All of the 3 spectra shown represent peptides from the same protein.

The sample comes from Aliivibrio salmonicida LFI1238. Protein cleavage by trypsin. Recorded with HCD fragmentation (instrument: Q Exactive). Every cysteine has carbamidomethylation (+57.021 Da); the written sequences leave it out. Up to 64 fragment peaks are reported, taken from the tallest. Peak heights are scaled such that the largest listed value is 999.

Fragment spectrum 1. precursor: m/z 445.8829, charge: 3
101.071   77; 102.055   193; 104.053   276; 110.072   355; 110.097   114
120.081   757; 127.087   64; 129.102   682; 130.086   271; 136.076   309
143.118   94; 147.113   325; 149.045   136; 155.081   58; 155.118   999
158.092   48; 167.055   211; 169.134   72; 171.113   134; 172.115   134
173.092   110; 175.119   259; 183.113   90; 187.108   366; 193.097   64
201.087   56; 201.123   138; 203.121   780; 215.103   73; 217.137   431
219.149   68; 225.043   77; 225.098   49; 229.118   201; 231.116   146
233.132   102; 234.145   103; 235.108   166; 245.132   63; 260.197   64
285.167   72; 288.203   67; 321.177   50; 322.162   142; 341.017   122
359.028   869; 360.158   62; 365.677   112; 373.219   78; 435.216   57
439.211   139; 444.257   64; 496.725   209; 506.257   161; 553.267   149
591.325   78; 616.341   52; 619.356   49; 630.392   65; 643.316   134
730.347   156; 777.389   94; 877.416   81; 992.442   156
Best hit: VMIDFSHANSSK
Assignment confidence: 99%
Alternatives: nothing close
Peak annotations: immonium M = 104.05, immonium H = 110.07, immonium F = 120.08, y1-H2O = 129.10, y1-NH3 = 130.09, y1 = 147.11, a2 = 203.12, b2 = 231.12, y2 = 234.15, y3 = 321.18, y6++ = 322.16, internal MID = 360.16, y7++ = 365.68, y4 = 435.22, y8++ = 439.21, y9++ = 496.73, y5 = 506.26, y10++ = 553.27, y6 = 643.32, y7 = 730.35, y8 = 877.42, y9 = 992.44

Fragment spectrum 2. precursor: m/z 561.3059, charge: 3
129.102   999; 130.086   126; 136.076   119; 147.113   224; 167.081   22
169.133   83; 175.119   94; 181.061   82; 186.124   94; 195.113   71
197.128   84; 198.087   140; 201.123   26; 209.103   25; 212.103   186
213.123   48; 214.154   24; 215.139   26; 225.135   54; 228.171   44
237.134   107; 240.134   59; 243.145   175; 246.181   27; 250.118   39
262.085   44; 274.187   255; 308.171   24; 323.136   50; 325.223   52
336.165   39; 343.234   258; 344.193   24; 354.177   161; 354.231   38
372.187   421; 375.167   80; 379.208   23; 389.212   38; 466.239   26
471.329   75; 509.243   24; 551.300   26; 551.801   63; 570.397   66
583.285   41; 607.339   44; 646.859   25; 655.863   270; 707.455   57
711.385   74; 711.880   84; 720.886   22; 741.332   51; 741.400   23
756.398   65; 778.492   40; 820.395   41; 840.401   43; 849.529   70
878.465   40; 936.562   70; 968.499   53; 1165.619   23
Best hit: GGKEPNYSAAHVKPVK
Assignment confidence: 99%
Alternatives: nothing close
Peak annotations: y1-H2O = 129.10, y1-NH3 = 130.09, immonium Y = 136.08, y1 = 147.11, internal PV-CO = 169.13, internal GK = 186.12, internal PV = 197.13, internal AH = 209.10, internal PN = 212.10, b3-H2O = 225.14, y2-H2O = 228.17, internal HV = 237.13, b3 = 243.15, y2 = 246.18, internal AHV = 308.17, y3-H2O = 325.22, y3 = 343.23, a4 = 344.19, b4-H2O = 354.18, y6++ = 354.23, b4 = 372.19, internal PNY = 375.17, internal AAHV = 379.21, y4 = 471.33, y5 = 570.40, b6 = 583.29, y11++ = 607.34, y12-H2O++ = 646.86, y12++ = 655.86, y6 = 707.46, y13-H2O++ = 711.39, y7 = 778.49, y8 = 849.53, y9 = 936.56

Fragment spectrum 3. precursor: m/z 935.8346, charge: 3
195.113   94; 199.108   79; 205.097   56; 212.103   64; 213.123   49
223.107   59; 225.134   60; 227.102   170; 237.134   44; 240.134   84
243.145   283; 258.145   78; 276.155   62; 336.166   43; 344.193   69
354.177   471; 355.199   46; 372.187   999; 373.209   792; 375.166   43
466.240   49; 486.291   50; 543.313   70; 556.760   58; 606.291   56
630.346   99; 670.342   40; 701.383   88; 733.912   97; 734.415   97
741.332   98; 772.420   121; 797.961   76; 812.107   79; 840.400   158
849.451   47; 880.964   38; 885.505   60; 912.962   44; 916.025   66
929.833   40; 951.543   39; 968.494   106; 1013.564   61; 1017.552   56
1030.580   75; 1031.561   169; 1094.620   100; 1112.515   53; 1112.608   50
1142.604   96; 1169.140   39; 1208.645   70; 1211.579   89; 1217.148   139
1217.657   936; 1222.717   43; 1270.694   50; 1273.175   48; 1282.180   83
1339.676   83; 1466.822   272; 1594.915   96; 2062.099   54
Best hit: GGKEPNYSAAHVKPVKEQLAASGLPEK
Assignment confidence: 99%
Alternatives: nothing close
Peak annotations: internal EP-CO = 199.11, internal PN = 212.10, b3-H2O = 225.13, internal EP = 227.10, internal HV = 237.13, b3 = 243.15, y2-H2O = 258.15, y2 = 276.16, a4 = 344.19, b4-H2O = 354.18, y3-H2O = 355.20, b4 = 372.19, y3 = 373.21, internal PNY = 375.17, y4 = 486.29, y5 = 543.31, b11++ = 556.76, b12++ = 606.29, y6 = 630.35, b13++ = 670.34, y7 = 701.38, y14++ = 733.91, y14++ iso1 = 734.42, y8 = 772.42, y15++ = 797.96, y9 = 885.51, y17++ = 916.03, precursor-H2O+++ = 929.83, y18++ = 951.54, y10 = 1013.56, y20++ = 1030.58, b11 = 1112.52, y11 = 1142.60, y22++ = 1169.14, b24-NH3++ = 1208.65, b12 = 1211.58, b24++ = 1217.15, y23++ = 1217.66, y12 = 1270.69, y24-H2O++ = 1273.18, y24++ = 1282.18, b13 = 1339.68, y14 = 1466.82, y15 = 1594.92

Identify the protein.
Phospho-2-dehydro-3-deoxyheptonate aldolase (aroG, B6ER72).

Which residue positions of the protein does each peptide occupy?
GGKEPNYSAAHVKPVK (234-249), GGKEPNYSAAHVKPVKEQLAASGLPEK (234-260), VMIDFSHANSSK (261-272).

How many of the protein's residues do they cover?
A total of 39 of 350 residues (11%).